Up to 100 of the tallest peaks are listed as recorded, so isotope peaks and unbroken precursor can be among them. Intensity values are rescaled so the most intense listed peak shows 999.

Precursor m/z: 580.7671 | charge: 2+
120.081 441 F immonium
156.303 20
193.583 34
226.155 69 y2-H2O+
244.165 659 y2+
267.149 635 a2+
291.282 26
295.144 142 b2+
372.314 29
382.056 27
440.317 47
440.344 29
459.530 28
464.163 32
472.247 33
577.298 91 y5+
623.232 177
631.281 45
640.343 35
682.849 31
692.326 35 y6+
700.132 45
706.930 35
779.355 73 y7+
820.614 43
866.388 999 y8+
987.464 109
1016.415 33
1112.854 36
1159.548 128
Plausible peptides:
- FFSSDFADPK - 0.99
Calculated mass: 1159.5186 Da
Mass error: +0.9 ppm
Share of listed intensity explained: 76%
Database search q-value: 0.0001
From protein: DNA-directed RNA polymerase subunit beta'' (rpoC2, P56764)
Protein's organism: Arabidopsis thaliana

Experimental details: The sample analysed here came from Arabidopsis thaliana. Sample details: strain: Col-0; extract: anti-YFP co-immunoprecipitate. Proteins were digested with trypsin. What were the spectra measured on? Q Exactive. The software merged each recognised isotope cluster into one peak at charge 1.